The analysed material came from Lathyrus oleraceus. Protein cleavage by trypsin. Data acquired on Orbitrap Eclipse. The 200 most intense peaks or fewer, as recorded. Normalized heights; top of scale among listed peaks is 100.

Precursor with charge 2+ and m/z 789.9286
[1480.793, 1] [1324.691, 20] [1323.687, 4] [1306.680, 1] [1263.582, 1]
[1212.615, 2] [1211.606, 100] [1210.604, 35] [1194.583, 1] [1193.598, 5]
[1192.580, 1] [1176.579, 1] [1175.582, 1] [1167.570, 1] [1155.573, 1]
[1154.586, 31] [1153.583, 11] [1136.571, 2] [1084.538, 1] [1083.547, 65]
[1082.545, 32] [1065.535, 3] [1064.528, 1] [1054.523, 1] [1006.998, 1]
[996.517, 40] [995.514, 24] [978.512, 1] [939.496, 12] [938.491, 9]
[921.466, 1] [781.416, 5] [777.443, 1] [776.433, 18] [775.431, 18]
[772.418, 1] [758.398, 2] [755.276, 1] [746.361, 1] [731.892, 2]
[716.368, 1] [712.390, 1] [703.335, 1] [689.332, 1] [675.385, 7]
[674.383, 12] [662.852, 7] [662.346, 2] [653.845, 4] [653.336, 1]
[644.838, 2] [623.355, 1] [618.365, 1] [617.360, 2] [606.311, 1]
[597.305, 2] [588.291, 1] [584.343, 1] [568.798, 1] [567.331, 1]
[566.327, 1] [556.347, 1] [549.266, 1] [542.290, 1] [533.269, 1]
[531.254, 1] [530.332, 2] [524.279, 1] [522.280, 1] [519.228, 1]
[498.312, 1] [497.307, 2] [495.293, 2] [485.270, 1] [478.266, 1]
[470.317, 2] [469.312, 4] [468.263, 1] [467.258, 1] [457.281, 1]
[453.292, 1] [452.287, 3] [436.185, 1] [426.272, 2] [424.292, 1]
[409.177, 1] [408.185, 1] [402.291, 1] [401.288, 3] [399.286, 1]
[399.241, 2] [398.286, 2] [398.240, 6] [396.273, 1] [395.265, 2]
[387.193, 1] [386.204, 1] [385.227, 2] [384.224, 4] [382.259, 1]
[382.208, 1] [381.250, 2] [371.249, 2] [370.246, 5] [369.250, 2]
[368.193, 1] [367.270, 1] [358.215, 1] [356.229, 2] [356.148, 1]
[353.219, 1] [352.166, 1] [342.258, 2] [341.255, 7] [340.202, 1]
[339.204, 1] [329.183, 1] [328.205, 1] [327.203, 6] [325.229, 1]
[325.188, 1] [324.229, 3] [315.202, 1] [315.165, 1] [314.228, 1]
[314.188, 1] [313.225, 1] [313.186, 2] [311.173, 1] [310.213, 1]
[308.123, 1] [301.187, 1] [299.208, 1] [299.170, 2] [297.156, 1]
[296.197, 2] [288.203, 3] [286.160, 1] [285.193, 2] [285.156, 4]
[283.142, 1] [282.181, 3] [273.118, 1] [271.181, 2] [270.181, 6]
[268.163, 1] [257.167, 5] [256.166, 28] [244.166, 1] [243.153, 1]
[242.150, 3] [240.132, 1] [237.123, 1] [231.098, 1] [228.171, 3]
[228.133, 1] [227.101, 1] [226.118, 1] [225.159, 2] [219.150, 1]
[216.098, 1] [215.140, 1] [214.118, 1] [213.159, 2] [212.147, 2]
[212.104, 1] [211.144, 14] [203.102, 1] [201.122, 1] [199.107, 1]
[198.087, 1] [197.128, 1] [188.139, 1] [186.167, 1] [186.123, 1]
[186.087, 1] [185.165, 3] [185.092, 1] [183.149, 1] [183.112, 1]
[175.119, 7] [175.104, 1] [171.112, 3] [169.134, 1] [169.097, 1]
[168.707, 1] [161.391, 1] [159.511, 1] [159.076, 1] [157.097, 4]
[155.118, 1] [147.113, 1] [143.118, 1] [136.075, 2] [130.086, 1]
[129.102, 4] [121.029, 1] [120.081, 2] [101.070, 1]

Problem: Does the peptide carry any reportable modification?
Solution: No, there is none to report.

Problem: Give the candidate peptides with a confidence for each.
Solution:
1) VGVLGASGYTGSEILR, probability 99%

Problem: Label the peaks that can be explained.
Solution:
| m/z | ion |
|---|---|
| 1210.604 | y12 |
| 1082.545 | y10 |
| 256.166 | b3 |
| 995.514 | y9 |
| 775.431 | y7 |
| 776.433 | y7 iso1 |
| 674.383 | y6 |
| 1153.583 | y11 |
| 938.491 | y8 |
| 175.119 | y1 |
| 675.385 | y6 iso1 |
| 341.255 | a4 |
| 270.181 | internal GVL |
| 327.203 | internal GVLG |
| 257.167 | b3 iso1 |
| 781.416 | prec-NH3 2+ |
| 129.102 | a2 |
| 157.097 | b2 |
| 1323.687 | y13 |
| 469.312 | a6 |
| 228.171 | a3 |
| 288.203 | y2 |
| 401.288 | y3 |
| 242.150 | internal LGA |
| 136.075 | imm. Y |
| 497.307 | b6 |
| 342.258 | a4 iso1 |
| 369.250 | b4 |
| 617.360 | y5 |
| 662.346 | y13 2+ |
| 470.317 | a6 iso1 |
| 530.332 | y4 |
| 758.398 | y7-NH3 |
| 426.272 | b5 |
| 216.098 | internal GAS |
| 1064.528 | y10-H2O |
| 328.205 | internal GVLG iso1 |
| 566.327 | b7-H2O |
| 498.312 | b6 iso1 |
| 402.291 | y3 iso1 |
| 618.365 | y5 iso1 |
| 198.087 | internal GAS-H2O |
| 329.183 | internal LGAS |
| 623.355 | b8-H2O |
| 777.443 | y7 iso2 |
| 567.331 | b7-H2O iso1 |
| 533.269 | y10-NH3 2+ |
| 556.347 | a7 |
| 921.466 | y8-NH3 |
| 273.118 | internal GASG |
| 584.343 | b7 |
| 653.336 | y13-H2O 2+ |
| 308.123 | internal SGY |
| 243.153 | internal LGA iso1 |